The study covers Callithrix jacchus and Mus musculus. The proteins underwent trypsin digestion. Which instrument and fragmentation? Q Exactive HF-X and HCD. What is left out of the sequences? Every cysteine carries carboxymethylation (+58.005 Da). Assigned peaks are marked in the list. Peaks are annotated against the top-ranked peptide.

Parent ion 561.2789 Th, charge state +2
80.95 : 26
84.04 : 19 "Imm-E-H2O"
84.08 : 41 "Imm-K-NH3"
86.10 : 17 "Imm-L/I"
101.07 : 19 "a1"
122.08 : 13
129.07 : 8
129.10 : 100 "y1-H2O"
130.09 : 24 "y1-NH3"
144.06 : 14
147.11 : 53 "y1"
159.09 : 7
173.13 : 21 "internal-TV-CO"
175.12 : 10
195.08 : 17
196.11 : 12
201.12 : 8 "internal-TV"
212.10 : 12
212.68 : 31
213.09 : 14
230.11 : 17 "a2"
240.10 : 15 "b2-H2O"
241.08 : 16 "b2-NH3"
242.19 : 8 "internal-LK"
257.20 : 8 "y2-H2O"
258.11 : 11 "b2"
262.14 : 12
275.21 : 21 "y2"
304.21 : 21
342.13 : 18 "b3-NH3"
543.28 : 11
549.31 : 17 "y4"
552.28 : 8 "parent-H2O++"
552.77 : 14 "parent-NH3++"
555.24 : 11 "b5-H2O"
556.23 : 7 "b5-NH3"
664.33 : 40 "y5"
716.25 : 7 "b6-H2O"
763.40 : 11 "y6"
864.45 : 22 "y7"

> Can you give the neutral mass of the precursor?
1120.543 Da, from (m/z − 1.00728) × 2.

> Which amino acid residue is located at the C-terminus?
It is lysine (K).

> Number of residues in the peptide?
Length: 9 residues.

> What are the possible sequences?
QETVDCLKK, very strong

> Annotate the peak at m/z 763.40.
m/z 763.40 is identified as y6, representing the last 6 residues (VDCLKK), charge 1+.

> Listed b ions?
b2.